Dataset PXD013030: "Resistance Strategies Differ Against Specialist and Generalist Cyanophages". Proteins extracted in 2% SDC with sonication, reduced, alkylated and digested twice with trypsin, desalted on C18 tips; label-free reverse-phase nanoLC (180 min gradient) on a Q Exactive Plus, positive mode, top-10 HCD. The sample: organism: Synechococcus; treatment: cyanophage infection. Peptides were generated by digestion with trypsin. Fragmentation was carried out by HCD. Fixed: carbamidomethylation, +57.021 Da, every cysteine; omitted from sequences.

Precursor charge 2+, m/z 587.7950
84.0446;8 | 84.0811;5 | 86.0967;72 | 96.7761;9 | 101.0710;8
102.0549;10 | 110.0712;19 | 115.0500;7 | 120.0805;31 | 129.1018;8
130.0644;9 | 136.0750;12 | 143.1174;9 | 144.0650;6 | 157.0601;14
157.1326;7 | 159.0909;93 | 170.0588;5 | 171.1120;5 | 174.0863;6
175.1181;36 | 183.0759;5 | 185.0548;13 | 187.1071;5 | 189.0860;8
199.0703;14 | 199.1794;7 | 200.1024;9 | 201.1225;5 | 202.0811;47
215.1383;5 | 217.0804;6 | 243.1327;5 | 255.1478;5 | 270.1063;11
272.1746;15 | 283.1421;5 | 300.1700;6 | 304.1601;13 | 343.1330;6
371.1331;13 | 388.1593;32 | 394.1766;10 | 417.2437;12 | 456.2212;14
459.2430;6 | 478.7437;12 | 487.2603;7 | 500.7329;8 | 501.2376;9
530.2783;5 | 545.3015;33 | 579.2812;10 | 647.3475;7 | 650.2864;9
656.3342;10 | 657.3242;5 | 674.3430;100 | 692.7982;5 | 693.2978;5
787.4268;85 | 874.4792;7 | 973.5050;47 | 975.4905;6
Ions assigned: 175.1181 -> y1 +R | 304.1601 -> y2 +E | 417.2437 -> y3 +L | 545.3015 -> y4 +Q | 674.3430 -> y5 +E | 787.4268 -> y6 +L | 973.5050 -> y7 +W | 487.2603 -> y7++ | 202.0811 -> b2 +SN | 388.1593 -> b3 +W | 501.2376 -> b4 +L | 656.3342 -> y5-H2O | 478.7437 -> y7-NH3++ | 185.0548 -> b2-NH3 | 371.1331 -> b3-NH3 | 174.0863 -> a2 | 579.2812 -> precursor-NH3++ | 215.1383 -> LE-CO internal | 243.1327 -> LE internal | 272.1746 -> WL-CO internal | 300.1700 -> WL internal | 84.0446 -> immonium E-H2O | 86.0967 -> immonium L/I | 101.0710 -> immonium Q | 102.0549 -> immonium E | 159.0909 -> immonium W
First choice: SNWLEQLER
Probability correct: 0.99
Competing matches: none
Modified residues: none
Molecular formula: C51H79N15O17
Bonds covered: 7 of 8
Precursor neutral mass: 1173.575 Da